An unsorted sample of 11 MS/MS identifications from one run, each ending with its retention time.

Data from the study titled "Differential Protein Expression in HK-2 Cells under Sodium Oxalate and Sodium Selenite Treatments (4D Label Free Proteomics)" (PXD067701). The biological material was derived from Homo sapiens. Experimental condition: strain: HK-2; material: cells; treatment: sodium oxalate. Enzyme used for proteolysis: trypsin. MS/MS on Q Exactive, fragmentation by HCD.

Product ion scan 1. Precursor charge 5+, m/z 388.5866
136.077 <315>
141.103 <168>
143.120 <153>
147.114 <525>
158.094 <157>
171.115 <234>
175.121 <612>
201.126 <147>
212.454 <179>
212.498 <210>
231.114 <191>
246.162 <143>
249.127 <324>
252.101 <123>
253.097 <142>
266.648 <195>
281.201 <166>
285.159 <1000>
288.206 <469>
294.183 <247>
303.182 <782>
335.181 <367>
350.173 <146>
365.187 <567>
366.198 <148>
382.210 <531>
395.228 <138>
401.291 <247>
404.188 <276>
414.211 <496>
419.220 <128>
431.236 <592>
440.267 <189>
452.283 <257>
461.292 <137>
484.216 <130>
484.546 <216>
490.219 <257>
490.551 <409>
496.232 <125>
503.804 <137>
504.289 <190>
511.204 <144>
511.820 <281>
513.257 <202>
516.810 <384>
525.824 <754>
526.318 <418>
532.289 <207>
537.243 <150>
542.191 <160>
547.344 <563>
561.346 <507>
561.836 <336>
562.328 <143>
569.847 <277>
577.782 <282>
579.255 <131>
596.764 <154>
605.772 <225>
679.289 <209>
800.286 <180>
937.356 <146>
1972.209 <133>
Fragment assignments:
147.114  y1+ +K
294.183  y2+ +F
395.228  y3+ +T
532.289  y4+ +H
266.648  y4++
335.181  y5++ +H
537.243  y9++
605.772  y10++ +H
404.188  y10+++
679.289  y11++ +F
171.115  b2+ +LG
285.159  b3+ +N
382.210  b4+ +P
596.764  y10-H2O++
365.187  b4-NH3+
143.120  a2+
Possible peptides:
- LGNPAEFHDSSDHHTFK - 99%
Elution time: 17.7 minutes

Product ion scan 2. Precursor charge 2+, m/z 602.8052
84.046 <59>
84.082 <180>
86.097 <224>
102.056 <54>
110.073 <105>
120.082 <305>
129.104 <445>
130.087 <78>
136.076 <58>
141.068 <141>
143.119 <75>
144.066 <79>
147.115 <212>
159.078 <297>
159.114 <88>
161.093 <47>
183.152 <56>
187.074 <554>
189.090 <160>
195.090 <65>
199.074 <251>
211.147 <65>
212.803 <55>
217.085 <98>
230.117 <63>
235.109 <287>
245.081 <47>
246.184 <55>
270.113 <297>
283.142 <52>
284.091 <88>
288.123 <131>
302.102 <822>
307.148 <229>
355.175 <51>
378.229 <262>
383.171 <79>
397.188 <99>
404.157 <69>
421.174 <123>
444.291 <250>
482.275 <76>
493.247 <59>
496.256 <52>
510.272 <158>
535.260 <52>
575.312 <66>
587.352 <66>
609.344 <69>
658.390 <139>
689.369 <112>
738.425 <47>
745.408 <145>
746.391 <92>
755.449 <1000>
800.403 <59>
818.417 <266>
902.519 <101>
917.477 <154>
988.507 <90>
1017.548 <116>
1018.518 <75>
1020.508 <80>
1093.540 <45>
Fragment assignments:
147.115  y1+ +K
444.291  y4+ +PSL
575.312  y5+ +M
689.369  y6+ +N
818.417  y7+ +E
917.477  y8+ +V
988.507  y9+ +A
217.085  b2+ +DT
288.123  b3+ +A
129.104  y1-H2O+
130.087  y1-NH3+
800.403  y7-H2O+
199.074  b2-H2O+
270.113  b3-H2O+
189.090  a2+
84.046  imm E-H2O
84.082  imm K-NH3
86.097  imm L/I
102.056  imm E
Possible peptides:
- DTAVENMPSLK - 99%
Elution time: 29.1 minutes

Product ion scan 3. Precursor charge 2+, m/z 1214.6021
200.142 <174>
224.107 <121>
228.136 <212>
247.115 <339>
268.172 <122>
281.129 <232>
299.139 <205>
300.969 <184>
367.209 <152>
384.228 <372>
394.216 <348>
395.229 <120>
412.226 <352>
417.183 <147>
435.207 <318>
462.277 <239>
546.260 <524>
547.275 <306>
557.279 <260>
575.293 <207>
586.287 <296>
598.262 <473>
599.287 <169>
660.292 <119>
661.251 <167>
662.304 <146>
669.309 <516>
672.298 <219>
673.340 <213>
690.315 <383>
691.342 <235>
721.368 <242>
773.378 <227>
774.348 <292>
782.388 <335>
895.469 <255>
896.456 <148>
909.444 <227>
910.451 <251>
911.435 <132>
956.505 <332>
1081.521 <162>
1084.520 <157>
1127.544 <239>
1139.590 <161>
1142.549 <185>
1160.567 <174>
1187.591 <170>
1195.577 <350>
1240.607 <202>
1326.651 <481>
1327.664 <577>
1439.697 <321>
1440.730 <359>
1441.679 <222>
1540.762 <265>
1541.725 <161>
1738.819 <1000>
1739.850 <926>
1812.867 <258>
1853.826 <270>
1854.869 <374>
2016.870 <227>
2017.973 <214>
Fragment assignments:
435.207  y3+ +C(cam)QK
598.262  y4+ +Y
669.309  y5+ +A
782.388  y6+ +L
895.469  y7+ +I
1081.521  y9+ +AD
1195.577  y10+ +N
1439.697  y12+ +IM
1540.762  y13+ +T
1738.819  y15+ +PT
1142.549  y20++
299.139  b4+
412.226  b5+ +L
575.293  b6+ +Y
690.315  b7+ +D
224.107  b3-H2O+
281.129  b4-H2O+
394.216  b5-H2O+
557.279  b6-H2O+
672.298  b7-H2O+
1084.520  b11-H2O+
1812.867  b18-H2O+
546.260  internal-PGLYD
Possible peptides:
- SGPGLYDPTTIMNADILAYC(cam)QK - 99%
Elution time: 124.8 minutes

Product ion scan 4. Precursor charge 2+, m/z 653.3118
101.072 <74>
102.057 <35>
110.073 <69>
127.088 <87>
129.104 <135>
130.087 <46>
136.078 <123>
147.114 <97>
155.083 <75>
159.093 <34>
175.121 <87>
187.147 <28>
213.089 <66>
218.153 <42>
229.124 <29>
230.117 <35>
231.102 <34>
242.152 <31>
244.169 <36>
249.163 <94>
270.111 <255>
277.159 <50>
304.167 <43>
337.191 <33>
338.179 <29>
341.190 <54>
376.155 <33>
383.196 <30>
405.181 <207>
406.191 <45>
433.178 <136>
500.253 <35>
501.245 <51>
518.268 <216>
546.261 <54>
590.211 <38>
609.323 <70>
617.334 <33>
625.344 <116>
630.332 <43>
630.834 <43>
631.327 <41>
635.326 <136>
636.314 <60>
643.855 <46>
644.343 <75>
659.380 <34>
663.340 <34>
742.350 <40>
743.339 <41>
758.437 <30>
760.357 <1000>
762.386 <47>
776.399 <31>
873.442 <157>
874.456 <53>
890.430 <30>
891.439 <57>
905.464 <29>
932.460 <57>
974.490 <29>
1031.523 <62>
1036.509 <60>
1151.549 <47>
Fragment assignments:
175.121  y1+ +R
304.167  y2+ +E
760.357  y6+
873.442  y7+ +I
1036.509  y8+ +Y
155.083  b2+ +GP
270.111  b3+ +D
433.178  b4+ +Y
546.261  b5+ +I
742.350  y6-H2O+
127.088  a2+
405.181  a4+
518.268  a5+
213.089  internal-PD
231.102  internal-TE
249.163  internal-YI-CO
277.159  internal-YI
376.155  internal-PDY
102.057  imm E
136.078  imm Y
Possible peptides:
- GPDYIPTEEER - 99%
Elution time: 21.8 minutes

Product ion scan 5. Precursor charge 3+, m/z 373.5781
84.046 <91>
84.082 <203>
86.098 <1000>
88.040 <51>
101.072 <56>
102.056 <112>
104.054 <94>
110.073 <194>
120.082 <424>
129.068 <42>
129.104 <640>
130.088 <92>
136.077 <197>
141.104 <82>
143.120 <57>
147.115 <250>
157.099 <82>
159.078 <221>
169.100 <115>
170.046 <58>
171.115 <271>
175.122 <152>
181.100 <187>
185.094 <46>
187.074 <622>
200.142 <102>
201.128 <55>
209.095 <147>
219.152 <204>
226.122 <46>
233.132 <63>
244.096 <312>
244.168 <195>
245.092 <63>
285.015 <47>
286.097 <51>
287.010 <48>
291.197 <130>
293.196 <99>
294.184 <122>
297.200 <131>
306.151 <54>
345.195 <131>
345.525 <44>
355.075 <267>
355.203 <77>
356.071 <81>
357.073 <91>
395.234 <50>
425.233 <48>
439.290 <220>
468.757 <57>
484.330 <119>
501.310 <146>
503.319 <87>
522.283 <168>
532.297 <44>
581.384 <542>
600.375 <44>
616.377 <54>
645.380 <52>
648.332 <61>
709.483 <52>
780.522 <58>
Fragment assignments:
175.122  y1+ +R
484.330  y4+ +PLV
581.384  y5+ +P
291.197  y5++
709.483  y6+ +K
780.522  y7+ +A
439.290  y8++ +P
293.196  y8+++
503.319  y10++ +GA
171.115  b2+ +LG
143.120  a2+
226.122  internal-GAP
84.082  imm K-NH3
86.098  imm L/I
Possible peptides:
- LGAPAKPPLVR - 99%
Elution time: 21.4 minutes

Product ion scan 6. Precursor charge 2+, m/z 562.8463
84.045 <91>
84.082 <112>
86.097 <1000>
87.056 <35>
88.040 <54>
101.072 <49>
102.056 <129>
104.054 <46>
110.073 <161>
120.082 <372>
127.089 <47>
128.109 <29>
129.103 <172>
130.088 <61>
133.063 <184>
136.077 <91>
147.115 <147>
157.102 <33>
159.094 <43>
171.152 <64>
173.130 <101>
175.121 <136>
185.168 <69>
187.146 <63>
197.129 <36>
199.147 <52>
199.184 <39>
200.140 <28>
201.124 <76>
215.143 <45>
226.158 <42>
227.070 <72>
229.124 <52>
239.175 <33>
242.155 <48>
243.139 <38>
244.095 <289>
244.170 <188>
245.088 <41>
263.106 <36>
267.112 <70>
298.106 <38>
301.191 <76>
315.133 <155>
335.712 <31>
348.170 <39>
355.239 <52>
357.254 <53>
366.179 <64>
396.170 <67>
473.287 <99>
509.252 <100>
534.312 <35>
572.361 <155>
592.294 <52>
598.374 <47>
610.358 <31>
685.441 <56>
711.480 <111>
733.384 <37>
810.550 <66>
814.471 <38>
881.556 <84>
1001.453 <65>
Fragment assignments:
147.115  y1+ +K
244.170  y2+ +P
357.254  y3+ +L
711.480  y6+ +LQL
810.550  y7+ +V
244.095  b2+ +DQ
315.133  b3+ +A
129.103  y1-H2O+
130.088  y1-NH3+
226.158  y2-H2O+
227.070  b2-NH3+
298.106  b3-NH3+
88.040  a1+
355.239  internal-LQL
84.045  imm Q-NH3
84.082  imm K-NH3
86.097  imm L/I
101.072  imm Q
Possible peptides:
- DQAVLQLLPK - 99%
Elution time: 77.9 minutes

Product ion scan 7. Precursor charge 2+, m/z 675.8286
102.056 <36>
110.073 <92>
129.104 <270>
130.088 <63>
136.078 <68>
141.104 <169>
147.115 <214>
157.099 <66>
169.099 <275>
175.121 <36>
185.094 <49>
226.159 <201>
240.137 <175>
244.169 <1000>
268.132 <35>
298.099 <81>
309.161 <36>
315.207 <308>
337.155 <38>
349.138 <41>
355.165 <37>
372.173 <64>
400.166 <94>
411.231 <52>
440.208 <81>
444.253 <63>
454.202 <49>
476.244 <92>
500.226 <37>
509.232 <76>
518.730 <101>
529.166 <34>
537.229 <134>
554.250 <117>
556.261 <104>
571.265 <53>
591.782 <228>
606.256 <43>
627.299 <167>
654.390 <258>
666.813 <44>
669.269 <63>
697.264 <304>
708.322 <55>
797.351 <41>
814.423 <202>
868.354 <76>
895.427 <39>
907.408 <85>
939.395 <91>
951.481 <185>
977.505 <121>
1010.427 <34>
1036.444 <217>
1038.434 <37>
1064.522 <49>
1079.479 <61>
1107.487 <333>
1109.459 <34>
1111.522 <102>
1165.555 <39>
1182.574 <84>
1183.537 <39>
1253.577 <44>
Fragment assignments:
147.115  y1+ +K
244.169  y2+ +P
315.207  y3+ +A
444.253  y4+ +E
654.390  y6+ +PL
814.423  y7+ +C(cam)
951.481  y8+ +H
476.244  y8++
1111.522  y9+ +C(cam)
556.261  y9++
591.782  y10++ +A
1253.577  y11+ +A
627.299  y11++
169.099  b2+ +PA
240.137  b3+ +A
400.166  b4+ +C(cam)
537.229  b5+ +H
697.264  b6+ +C(cam)
349.138  b6++
907.408  b8+ +PL
454.202  b8++
1036.444  b9+ +E
518.730  b9++
1107.487  b10+ +A
554.250  b10++
129.104  y1-H2O+
130.088  y1-NH3+
226.159  y2-H2O+
141.104  a2+
372.173  a4+
509.232  a5+
669.269  a6+
666.813  precursor-H2O++
298.099  internal-C(cam)H
411.231  internal-PLEA
500.226  internal-C(cam)PLE
102.056  imm E
110.073  imm H
Possible peptides:
- PAAC(cam)HC(cam)PLEAPK - 99%
Elution time: 17.9 minutes

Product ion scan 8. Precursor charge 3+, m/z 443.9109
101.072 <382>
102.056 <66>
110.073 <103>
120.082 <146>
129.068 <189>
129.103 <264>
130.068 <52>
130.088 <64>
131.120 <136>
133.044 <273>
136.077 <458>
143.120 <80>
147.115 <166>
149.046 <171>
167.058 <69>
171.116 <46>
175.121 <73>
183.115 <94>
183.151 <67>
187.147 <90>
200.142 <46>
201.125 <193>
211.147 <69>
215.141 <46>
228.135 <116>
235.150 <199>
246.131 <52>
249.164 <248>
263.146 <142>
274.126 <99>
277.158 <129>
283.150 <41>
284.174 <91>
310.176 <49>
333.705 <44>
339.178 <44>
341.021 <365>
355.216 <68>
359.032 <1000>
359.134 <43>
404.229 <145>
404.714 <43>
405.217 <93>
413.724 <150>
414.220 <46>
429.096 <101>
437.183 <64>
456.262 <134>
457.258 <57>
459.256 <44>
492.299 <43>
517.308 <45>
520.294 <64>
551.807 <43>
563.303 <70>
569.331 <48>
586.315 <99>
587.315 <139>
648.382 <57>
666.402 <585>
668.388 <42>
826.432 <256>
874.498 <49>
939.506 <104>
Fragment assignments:
147.115  y1+ +K
284.174  y2+ +H
355.216  y3+ +A
456.262  y4+ +T
666.402  y6+ +PL
333.705  y6++
826.432  y7+ +C(cam)
413.724  y7++
939.506  y8+ +L
129.068  b2+ +GA
228.135  b3+ +V
129.103  y1-H2O+
130.088  y1-NH3+
648.382  y6-H2O+
404.714  y7-H2O++
101.072  a2+
200.142  a3+
520.294  internal-PLTAH
110.073  imm H
133.044  imm C(cam)
136.077  imm Y
Possible peptides:
- GAVYLC(cam)PLTAHK - 99%
Elution time: 29.4 minutes

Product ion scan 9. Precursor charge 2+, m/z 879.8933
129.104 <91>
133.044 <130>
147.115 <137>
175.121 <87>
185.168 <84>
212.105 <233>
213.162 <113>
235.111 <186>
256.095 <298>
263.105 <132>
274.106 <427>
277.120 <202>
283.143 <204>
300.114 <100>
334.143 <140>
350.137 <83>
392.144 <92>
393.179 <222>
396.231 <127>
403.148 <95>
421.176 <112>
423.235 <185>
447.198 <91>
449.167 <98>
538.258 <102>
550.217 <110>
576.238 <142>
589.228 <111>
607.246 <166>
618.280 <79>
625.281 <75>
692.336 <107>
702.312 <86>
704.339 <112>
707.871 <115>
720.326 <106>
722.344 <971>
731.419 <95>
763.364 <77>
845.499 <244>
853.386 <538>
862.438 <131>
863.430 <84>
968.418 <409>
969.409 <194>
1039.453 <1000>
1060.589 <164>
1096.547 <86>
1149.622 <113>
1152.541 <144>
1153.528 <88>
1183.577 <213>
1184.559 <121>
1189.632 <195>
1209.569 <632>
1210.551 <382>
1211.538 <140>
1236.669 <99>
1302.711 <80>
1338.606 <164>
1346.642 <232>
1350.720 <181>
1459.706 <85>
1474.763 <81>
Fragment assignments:
147.115  y1+ +K
423.235  y3+ +FE
538.258  y4+ +D
722.344  y6+ +PS
853.386  y7+ +M
968.418  y8+ +D
1039.453  y9+ +A
1152.541  y10+ +I
1209.569  y11+ +G
1338.606  y12+ +E
274.106  b3+ +ASD
421.176  b4+ +F
550.217  b5+ +E
607.246  b6+ +G
720.326  b7+ +I
129.104  y1-H2O+
704.339  y6-H2O+
256.095  b3-H2O+
589.228  b6-H2O+
702.312  b7-H2O+
393.179  a4+
692.336  a7+
235.111  internal-DF-CO
263.105  internal-DF
277.120  internal-FE
334.143  internal-FEG
350.137  internal-SDF
576.238  internal-PSDFE
Possible peptides:
- ASDFEGIADMPSDFEK - 99%
Elution time: 73.3 minutes

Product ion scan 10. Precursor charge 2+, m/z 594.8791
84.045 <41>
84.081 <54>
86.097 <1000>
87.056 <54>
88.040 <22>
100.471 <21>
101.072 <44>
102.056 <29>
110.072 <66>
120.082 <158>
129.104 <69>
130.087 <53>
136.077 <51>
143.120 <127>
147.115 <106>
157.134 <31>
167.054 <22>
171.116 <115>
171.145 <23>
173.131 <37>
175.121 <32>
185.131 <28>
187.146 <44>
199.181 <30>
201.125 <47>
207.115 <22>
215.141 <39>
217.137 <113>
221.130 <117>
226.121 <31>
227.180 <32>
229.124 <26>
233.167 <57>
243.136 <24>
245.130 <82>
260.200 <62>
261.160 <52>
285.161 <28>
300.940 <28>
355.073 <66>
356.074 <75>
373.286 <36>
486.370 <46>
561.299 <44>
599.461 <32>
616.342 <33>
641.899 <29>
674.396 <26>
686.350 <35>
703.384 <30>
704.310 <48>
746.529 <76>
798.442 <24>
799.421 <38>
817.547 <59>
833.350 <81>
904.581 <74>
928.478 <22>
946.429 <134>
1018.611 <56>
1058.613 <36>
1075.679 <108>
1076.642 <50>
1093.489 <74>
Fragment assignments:
147.115  y1+ +K
260.200  y2+ +L
373.286  y3+ +I
486.370  y4+ +L
599.461  y5+ +L
746.529  y6+ +F
817.547  y7+ +A
904.581  y8+ +S
1075.679  y10+ +GN
171.116  b2+ +IG
285.161  b3+ +N
703.384  b7+
129.104  y1-H2O+
130.087  y1-NH3+
1058.613  y10-NH3+
686.350  b7-NH3+
798.442  b8-H2O+
143.120  a2+
199.181  internal-LL-CO
227.180  internal-LL
84.081  imm K-NH3
86.097  imm L/I
87.056  imm N
120.082  imm F
Possible peptides:
- IGNSAFLLILK - 99%
Elution time: 112.9 minutes

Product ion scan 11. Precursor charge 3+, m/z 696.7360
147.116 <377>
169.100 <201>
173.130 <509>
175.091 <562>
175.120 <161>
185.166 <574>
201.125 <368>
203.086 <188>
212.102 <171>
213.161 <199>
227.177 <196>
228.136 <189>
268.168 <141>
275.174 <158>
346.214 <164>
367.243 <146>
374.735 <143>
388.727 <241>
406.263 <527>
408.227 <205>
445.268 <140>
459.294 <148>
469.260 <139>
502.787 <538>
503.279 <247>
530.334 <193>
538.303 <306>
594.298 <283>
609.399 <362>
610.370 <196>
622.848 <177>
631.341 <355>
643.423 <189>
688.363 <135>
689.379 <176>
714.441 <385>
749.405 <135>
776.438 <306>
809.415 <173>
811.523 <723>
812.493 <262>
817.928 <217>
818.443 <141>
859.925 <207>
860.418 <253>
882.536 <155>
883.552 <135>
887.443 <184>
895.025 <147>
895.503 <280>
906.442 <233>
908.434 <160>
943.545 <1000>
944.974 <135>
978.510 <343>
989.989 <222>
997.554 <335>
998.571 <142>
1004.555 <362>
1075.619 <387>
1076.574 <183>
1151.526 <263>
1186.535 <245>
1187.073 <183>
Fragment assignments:
147.116  y1+ +K
275.174  y2+ +Q
346.214  y3+ +A
459.294  y4+ +L
530.334  y5+ +A
643.423  y6+ +L
714.441  y7+ +A
811.523  y8+ +P
406.263  y8++
882.536  y9+ +A
997.554  y10+ +D
895.025  y17++
943.545  y18++ +P
203.086  b2+ +AM
978.510  b9+
175.091  a2+
Possible peptides:
- AMPNTRPPIIDAPALALAQK - 99%
Elution time: 81.0 minutes